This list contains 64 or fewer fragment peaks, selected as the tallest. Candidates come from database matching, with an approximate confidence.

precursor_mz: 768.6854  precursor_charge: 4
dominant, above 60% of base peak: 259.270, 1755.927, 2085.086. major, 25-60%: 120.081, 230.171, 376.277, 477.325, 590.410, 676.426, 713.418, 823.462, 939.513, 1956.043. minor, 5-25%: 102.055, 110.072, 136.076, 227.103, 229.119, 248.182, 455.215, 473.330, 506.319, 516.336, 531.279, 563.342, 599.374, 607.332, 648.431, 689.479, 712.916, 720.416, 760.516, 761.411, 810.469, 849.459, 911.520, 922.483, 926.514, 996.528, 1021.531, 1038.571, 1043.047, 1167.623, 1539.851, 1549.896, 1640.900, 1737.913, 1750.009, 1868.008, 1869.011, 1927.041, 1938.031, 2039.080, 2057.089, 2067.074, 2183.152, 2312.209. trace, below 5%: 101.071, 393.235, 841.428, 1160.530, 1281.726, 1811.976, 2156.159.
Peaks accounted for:
immonium Q	101.071
immonium E	102.055
immonium F	120.081
int(DL)	229.119
cleaved tag	230.171
y(1)	376.277
y(2)	477.325
y(3)	590.410
b(3)	607.332
y(4)	689.479
b(8)++	712.916
b(4)	720.416
y(5)	760.516
b(5)	849.459
b(6)	996.528
b(14)++	1043.047
b(9)	1539.851
b(10)	1640.900
b(11)-H2O	1737.913
b(11)	1755.927
b(12)	1869.011
b(13)-H2O	1938.031
b(13)	1956.043
a(14)	2057.089
b(14)-H2O	2067.074
b(14)	2085.086
b(16)	2312.209
Sequence: [TMT6plex]-TFELEFAK[TMT6plex]DTDLSEVQAVLTK[TMT6plex]
Probability correct: 99%
Molecular formula: C131[13C]12H230N27[15N]3O43
Theoretical neutral mass: 3070.7047 Da
Mass error: +2.5 ppm
Bond coverage: 16 of 20
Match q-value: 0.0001
From protein: Uncharacterized protein YozO (yozO, O31847)
Residues: 90-110
Observed mass: 3070.712 Da

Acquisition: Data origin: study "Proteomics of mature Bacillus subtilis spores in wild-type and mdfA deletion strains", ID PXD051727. The specimen is from Bacillus subtilis PY79. Recorded for this sample: strain: PY79; material: mature spores; extract: high pH reversed-phase peptide fraction; fraction: 5. Enzyme used for proteolysis: trypsin. Run on Orbitrap Fusion.